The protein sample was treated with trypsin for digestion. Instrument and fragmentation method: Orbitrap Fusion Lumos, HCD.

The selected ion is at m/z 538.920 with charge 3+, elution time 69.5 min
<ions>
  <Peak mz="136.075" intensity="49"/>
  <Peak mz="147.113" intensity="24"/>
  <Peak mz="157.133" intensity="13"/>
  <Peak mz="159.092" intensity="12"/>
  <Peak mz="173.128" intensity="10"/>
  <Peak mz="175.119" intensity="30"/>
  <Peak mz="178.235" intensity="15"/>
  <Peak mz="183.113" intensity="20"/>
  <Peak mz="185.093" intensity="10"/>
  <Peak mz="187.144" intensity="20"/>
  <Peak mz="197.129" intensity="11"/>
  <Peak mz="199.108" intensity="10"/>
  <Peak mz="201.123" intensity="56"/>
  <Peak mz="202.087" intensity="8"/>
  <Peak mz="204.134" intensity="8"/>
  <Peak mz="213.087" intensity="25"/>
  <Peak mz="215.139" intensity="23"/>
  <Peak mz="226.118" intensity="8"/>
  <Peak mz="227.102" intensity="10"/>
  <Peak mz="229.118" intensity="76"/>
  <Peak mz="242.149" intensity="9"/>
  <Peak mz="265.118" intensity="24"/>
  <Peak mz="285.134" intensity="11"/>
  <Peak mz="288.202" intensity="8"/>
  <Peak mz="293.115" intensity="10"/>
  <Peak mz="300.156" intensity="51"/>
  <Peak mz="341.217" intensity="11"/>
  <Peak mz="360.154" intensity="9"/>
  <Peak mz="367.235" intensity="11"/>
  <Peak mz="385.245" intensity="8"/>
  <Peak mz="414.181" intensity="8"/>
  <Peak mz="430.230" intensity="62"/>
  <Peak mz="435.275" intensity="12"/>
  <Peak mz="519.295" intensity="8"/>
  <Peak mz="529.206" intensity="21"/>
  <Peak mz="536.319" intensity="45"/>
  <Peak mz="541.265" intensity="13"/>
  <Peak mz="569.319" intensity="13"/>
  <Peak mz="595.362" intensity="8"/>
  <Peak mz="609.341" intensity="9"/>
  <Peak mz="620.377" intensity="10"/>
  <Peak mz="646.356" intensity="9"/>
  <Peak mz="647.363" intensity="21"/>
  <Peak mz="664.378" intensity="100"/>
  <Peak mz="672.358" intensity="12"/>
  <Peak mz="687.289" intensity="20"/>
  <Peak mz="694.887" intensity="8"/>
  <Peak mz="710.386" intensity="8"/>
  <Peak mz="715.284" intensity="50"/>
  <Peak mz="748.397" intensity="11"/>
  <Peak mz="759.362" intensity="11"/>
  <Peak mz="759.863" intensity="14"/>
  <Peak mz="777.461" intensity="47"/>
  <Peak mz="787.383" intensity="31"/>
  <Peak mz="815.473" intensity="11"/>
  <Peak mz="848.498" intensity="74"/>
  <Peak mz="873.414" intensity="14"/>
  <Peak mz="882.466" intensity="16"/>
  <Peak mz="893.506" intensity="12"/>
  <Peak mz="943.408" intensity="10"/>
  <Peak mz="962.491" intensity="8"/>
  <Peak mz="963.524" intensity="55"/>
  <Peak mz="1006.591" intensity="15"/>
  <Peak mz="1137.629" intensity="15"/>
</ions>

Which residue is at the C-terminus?
Lysine, symbol K.

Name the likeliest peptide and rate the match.
HFEDWIDLEPEGK (firm, 99%)

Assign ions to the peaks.
430.23: y4+
715.28: b5+
787.38: y7+
147.11: y1+
529.21: b4+
687.29: a5+
882.47: y8-H2O+
541.27: y5-H2O+
159.09: immonium W
672.36: y6+
285.13: b2+
204.13: y2+
414.18: b3+
Likely co-fragmented peptide: LDALQTFIR [z=2] - y1+ 175.12, b2+ 229.12, y2+ 288.20, b3+ 300.16, y3+ 435.28, y4+ 536.32, y5+ 664.38, y6+ 777.46, y7+ 848.50, y8+ 963.52